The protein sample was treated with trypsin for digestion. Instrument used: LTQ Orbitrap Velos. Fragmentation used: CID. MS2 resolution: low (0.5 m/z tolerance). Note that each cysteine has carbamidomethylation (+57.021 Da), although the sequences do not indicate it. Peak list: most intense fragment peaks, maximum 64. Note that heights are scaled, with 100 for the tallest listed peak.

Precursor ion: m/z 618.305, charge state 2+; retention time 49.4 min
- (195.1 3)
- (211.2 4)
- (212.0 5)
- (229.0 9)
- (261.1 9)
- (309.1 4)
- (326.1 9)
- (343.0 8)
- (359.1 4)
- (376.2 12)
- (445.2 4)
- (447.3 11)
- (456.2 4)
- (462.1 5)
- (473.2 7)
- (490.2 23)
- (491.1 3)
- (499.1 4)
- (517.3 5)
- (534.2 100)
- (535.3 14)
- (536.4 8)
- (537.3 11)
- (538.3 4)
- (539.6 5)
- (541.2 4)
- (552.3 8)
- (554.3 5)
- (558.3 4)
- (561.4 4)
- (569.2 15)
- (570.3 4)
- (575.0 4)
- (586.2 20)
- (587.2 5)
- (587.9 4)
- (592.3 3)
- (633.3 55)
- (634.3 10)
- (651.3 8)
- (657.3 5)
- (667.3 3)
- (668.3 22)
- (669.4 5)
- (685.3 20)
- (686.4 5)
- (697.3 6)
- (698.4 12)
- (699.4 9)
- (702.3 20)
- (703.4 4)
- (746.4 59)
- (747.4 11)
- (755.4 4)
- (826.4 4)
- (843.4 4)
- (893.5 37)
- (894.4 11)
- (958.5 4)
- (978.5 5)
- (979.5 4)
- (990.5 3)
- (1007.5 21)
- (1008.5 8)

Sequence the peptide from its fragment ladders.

Since the precursor at m/z 618.305 has charge 2+, its neutral mass is 1234.595 Da.

y fragments, read from the C-terminus, starting with one water and one proton (19.018):
y2 261.1: +242.1 = maybe E + L/I, or K/Q + N; order not shown
y3 376.2: +115.1 = D
y4 447.3: +71.1 = A
y5 534.2: +86.9 = S
y6 633.3: +99.1 = V
y7 746.4: +113.1 = L/I
y8 893.5: +147.1 = F
y9 1007.5: +114.0 = N
Step from the last y ion to MH+: 228.1 = maybe D + L/I, or E + V, or M + P, or N + N; order not shown

b ladder as read from the N-terminus, with a proton (1.007) as the base:
b2 229.0: +228.0 = maybe D + L/I, or E + V, or M + P, or N + N; order not shown
b3 343.0: +114.0 = N
b4 490.2: +147.2 = F
b6 702.3: +212.1 = maybe D + P, or L/I + V; order not shown

That gives (228.0 Da)NFLVSAD(242.1 Da); these steps do not settle the rest. I and L are not distinguished.

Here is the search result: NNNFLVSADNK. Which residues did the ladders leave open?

228.0 Da is NN, whose residues add up to 228.086.
242.1 Da is NK, whose residues add up to 242.138.
The whole peptide comes to 1234.594 Da, against 1234.595 measured.

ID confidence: 99%
Peak annotations: 211.2 b2-H2O, 212.0 b2-NH3, 229.0 b2, 261.1 y2, 326.1 b3-NH3, 343.0 b3, 359.1 y3-NH3, 376.2 y3, 447.3 y4, 473.2 b4-NH3, 490.2 b4, 491.1 b4 isotope, 534.2 y5, 535.3 y5 isotope, 552.3 y10-H2O++, 561.4 y10++, 586.2 b5-NH3, 587.2 b5-NH3 isotope, 633.3 y6, 634.3 y6 isotope, 685.3 b6-NH3, 686.4 b6-NH3 isotope, 702.3 b6, 703.4 b6 isotope, 746.4 y7, 747.4 y7 isotope, 843.4 b8-NH3, 893.5 y8, 894.4 y8 isotope, 958.5 b9-NH3, 990.5 y9-NH3, 1007.5 y9, 1008.5 y9 isotope